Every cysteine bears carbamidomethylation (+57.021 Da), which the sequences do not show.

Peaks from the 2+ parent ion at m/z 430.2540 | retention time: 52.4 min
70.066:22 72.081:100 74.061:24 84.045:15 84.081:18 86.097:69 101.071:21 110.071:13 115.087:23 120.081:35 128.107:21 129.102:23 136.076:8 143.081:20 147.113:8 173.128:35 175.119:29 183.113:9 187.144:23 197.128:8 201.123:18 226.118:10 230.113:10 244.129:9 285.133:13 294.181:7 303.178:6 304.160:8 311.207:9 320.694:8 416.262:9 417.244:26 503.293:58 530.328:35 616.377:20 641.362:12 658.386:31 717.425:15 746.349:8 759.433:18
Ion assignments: 175.119 y1 +R; 303.178 y2 +Q; 416.262 y3 +L; 503.293 y4 +S; 616.377 y5 +L; 717.425 y6 +T; 143.081 b2 +AA; 244.129 b3 +T; 226.118 b3-H2O; 115.087 a2; 74.061 imm(T); 84.045 imm(Q-NH3); 86.097 imm(L/I); 101.071 imm(Q)
Call: AATLSLQR
Reliability: confident
Modifications: none; Formula: C36H66N12O12; Matched intensity: 38%; Bond coverage: 6 of 7; Protein: Unconventional myosin-Vb (Myo5b, P21271); Location: 790-797; Species: Mus musculus; Neutral mass: 858.493 Da; Order not shown by the fragments: none

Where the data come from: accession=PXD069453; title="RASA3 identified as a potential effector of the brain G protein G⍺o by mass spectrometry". Sample origin: Mus musculus. The study asks whether activated Gαo directly binds effector proteins in the brain. Gαo complexes were immunopurified from mouse brain lysates pretreated with GDP or GTPγS, with control IgG immunoprecipitations as negative controls, in triplicate, and analysed by LC-MS/MS to find proteins enriched with active Gαo. Sample details: material: whole brain lysate immunoprecipitate; treatment: control IgG IP; extract: gel plug in-gel tryptic digest. Protease used: trypsin. The experiment used Q Exactive Plus as its mass spectrometer.